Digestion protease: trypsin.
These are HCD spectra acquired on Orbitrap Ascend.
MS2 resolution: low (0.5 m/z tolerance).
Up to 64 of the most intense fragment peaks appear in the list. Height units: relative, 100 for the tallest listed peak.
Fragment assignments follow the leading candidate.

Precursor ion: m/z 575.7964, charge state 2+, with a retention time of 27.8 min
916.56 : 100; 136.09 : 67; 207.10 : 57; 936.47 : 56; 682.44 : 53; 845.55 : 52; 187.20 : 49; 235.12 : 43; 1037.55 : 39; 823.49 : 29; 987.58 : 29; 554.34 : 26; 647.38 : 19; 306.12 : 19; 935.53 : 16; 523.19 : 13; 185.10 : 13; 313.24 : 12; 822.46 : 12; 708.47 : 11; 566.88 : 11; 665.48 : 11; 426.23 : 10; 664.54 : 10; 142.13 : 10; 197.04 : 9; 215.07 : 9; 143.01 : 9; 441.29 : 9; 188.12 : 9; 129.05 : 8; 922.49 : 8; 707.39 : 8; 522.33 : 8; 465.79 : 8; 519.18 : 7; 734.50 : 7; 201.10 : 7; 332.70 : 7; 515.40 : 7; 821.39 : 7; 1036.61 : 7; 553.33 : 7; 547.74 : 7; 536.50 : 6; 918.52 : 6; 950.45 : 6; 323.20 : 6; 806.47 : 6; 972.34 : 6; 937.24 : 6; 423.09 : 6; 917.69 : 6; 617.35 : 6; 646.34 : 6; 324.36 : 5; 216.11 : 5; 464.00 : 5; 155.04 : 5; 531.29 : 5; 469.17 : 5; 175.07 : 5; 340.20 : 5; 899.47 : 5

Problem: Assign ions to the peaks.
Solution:
185.10: y1 +R[Label:13C(6)15N(4)]
313.24: y2 +Q
426.23: y3 +L
554.34: y4 +Q
682.44: y5 +Q
845.55: y6 +Y
916.56: y7 +A
987.58: y8 +A
235.12: b2 +YA
306.12: b3 +A
469.17: b4 +Y
665.48: y5-NH3
899.47: y7-NH3
707.39: b6-H2O
821.39: b7-NH3
207.10: a2
441.29: a4
566.88: prec-H2O++
917.69: y7 iso1

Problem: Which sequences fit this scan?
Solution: YAAYQQLQR[Label:13C(6)15N(4)] (99%)